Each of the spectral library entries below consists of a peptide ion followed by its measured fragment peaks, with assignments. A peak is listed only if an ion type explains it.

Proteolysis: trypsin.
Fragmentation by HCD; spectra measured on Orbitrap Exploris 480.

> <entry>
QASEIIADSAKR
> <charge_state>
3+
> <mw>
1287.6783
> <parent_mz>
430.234
MZ  height [%]  annotation
647.346  100  y6
576.309  49  y5
102.055  46  immonium E
511.249  38  b5-H2O
461.286  30  y4
760.428  28  y7
398.166  26  b4-H2O
175.119  25  y1
624.338  19  b6-H2O
303.213  17  y2
324.177  15  y6++
380.718  14  y7++
101.071  12  a1
Estimated confidence: 99%

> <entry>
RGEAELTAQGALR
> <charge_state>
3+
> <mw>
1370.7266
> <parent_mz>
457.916
MZ  height [%]  annotation
175.119  100  y1
543.251  84  b5
416.261  63  y4
615.357  59  y6
656.337  54  b6
716.405  23  y7
527.297  22  y5-NH3
112.087  19  immonium R-NH3
414.210  18  b4
Estimated confidence: 99%

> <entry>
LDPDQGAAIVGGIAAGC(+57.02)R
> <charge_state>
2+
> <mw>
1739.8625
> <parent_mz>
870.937
MZ  height [%]  annotation
860.440  100  y9
761.371  95  y8
1044.559  62  y11
973.523  55  y10
1172.621  51  y13
757.384  36  y16++ 13C
756.882  35  y16++
341.145  35  internal PDQ
534.245  24  y5
768.351  23  b8
213.086  22  internal DP
540.240  21  internal PDQGAA
1115.602  20  y12
175.119  19  y1
704.350  18  y7
881.438  15  b9
697.316  15  b7
469.202  14  internal PDQGA
569.256  13  b5
392.170  12  y3
463.206  12  y4
1300.688  10  y14
398.168  9  internal PDQG
1283.657  7  y14-NH3
980.510  7  b10
456.173  7  internal DPDQ
626.275  7  b6
101.071  6  immonium Q
863.427  6  b9-H2O
Estimated confidence: 99%